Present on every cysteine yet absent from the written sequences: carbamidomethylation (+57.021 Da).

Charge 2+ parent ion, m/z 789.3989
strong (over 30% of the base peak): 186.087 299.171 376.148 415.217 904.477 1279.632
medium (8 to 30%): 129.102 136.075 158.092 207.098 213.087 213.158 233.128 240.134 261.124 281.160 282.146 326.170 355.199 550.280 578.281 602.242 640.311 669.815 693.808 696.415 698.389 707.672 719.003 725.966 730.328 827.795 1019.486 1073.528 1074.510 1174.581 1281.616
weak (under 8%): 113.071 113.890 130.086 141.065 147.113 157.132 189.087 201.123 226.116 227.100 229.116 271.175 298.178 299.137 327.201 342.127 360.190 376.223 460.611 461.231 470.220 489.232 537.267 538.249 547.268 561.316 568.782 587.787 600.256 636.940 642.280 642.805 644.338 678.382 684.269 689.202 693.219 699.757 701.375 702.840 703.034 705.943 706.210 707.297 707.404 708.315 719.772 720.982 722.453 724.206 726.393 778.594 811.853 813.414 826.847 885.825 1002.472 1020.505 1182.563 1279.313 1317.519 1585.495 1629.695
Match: NAIPYDPEKPFVTS
Probability correct: 0.99
Also possible: none
Modified residues: none | Calculated monoisotopic mass: 1576.7773 Da | Error: +3.8 ppm | Share of listed intensity explained: 56% | Backbone bonds with an ion: 7 of 13 | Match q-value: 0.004 | Protein match: Serine hydroxymethyltransferase (glyA, P39148) | Precursor neutral mass: 1576.783 Da | Cleavage: one end was not made by the enzyme | Residues whose order the peaks leave open: N1-A2, Y5-D6, P7-E8, P10-V12, T13-S14
Peak labels:
  299.171 b3
  186.087 b2
  1279.632 y11
  904.477 y8
  376.148 int(PYD)
  158.092 a2
  355.199 int(PEK)
  136.075 Y immonium
  640.311 y11^2
  233.128 int(PY-CO)
  207.098 y2
  213.087 int(DP)
  282.146 b3-NH3
  261.124 int(PY)
  550.280 y5
  698.389 int(PEKPFV)
  281.160 b3-H2O
  602.242 int(PYDPE)
  271.175 a3
  201.123 int(VT)
  489.232 int(IPYD)
  470.220 int(DPEK)
  678.382 y6
  227.100 int(PE)
  1182.563 y10
  1002.472 y9-NH3
  342.127 int(DPE)
  189.087 y2-H2O

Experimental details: The biological material was derived from Bacillus subtilis. Experimental condition: strain: NCIB3610. Peptides were generated by digestion with trypsin. Instrument = Q Exactive.